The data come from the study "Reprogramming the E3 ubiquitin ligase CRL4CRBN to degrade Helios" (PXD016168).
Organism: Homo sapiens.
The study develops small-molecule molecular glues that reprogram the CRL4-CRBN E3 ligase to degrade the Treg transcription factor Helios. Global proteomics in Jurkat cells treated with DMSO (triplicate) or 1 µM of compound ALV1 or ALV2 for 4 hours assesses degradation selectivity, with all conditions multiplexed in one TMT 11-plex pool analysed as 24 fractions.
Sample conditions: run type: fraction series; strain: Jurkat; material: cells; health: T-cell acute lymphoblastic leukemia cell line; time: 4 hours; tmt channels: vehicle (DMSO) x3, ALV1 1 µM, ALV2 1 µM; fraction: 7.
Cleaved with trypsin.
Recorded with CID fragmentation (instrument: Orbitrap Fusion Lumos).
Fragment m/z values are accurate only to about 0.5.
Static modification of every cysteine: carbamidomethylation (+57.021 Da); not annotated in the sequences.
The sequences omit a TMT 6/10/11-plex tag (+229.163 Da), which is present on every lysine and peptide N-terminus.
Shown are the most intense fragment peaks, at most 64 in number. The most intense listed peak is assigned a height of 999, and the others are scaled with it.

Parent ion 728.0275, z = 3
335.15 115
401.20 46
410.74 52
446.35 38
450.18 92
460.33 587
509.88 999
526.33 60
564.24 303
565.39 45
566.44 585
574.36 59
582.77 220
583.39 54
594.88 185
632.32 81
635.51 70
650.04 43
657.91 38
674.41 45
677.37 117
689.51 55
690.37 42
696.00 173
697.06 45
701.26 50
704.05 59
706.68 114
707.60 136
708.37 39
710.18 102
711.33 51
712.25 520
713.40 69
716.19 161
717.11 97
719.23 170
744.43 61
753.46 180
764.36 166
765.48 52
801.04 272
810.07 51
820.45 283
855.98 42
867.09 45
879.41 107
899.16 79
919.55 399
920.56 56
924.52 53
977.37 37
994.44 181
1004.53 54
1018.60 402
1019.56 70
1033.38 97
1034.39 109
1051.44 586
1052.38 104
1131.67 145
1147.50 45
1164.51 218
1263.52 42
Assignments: y_2+ +CR at 335.15, y_3+ +D at 450.18, y_4+ +N at 564.24, y_5+ +L at 677.37, y_6+ +S at 764.36, y_7+ +D at 879.41, y_8+ +D at 994.44, y_9+ +G at 1051.44, y_9++ at 526.33, y_10+ +L at 1164.51, y_10++ at 582.77, y_11+ +V at 1263.52, y_11++ at 632.32, y_15++ at 855.98, b_3+ +ELY at 635.51, b_5+ +AN at 820.45, b_6+ +V at 919.55, b_6++ at 460.33, b_7+ +V at 1018.60, b_7++ at 509.88, b_8+ +L at 1131.67, b_8++ at 566.44, b_9++ +G at 594.88, b_11++ +DD at 710.18, b_12++ +S at 753.46, b_13++ +L at 810.07, b_14++ +N at 867.09, b_15++ +D at 924.52, b_16++ +C at 1004.53, y_8-NH3+ at 977.37, y_9-H2O+ at 1033.38, y_9-NH3+ at 1034.39, y_10-NH3+ at 1147.50, b_12-H2O++ at 744.43, b_13-H2O++ at 801.04, y_4+ isotope at 565.39, y_6+ isotope at 765.48, b_6+ isotope at 920.56, b_7+ isotope at 1019.56, y_9+ isotope at 1052.38
Call: ELYANVVLGDDSLNDCR (confident)
Mods: only the fixed ones
Elemental formula: C89[13C]4H149N24[15N]O33S
Calculated mass: 2181.0575 Da
Error: +1.5 ppm
Share of listed intensity explained: 77%
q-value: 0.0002
Precursor neutral mass: 2181.061 Da
Residues the ladder does not order: E1-L2, A4-N5